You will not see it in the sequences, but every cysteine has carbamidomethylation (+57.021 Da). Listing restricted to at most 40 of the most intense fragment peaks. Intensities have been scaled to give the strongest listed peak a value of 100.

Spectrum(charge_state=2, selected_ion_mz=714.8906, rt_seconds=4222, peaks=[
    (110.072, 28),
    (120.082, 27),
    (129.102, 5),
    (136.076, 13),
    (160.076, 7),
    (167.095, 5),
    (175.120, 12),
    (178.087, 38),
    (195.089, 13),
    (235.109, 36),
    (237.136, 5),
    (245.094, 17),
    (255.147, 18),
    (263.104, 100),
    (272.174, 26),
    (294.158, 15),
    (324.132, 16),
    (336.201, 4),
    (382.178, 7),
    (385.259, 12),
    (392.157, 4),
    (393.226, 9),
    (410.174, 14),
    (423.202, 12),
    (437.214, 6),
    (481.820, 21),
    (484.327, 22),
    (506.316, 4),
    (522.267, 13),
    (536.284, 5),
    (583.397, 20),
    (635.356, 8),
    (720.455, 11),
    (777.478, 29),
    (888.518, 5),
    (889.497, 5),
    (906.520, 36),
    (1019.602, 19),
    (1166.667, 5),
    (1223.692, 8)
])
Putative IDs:
#1 (ac)-YGFIEGHVVIPR	90%
Monoisotopic mass: 1427.7561 Da | Mass error: +7.4 ppm | Bond coverage: 11 of 11 | Species: Homo sapiens | Residues the ladder does not order: none
Interpreted peaks: 110.07 = immonium H | 120.08 = immonium F | 136.08 = immonium Y | 167.10 = internal-GH-CO | 175.12 = y(1) | 178.09 = a(1) | 195.09 = internal-GH | 235.11 = a(2) | 237.14 = internal-HV | 245.09 = b(2)-H2O | 255.15 = y(2)-NH3 | 263.10 = b(2) | 272.17 = y(2) | 294.16 = internal-GHV | 324.13 = internal-EGH | 382.18 = a(3) | 385.26 = y(3) | 393.23 = internal-GHVV | 410.17 = b(3) | 423.20 = internal-EGHV | 437.21 = internal-IEGH | 484.33 = y(4) | 583.40 = y(5) | 720.46 = y(6) | 777.48 = y(7) | 888.52 = y(8)-H2O | 889.50 = y(8)-NH3 | 906.52 = y(8) | 1019.60 = y(9) | 1166.67 = y(10) | 1223.69 = y(11)

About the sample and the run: The sample derives from Homo sapiens. Peptides were produced with trypsin as the protease. Fragmentation type: HCD.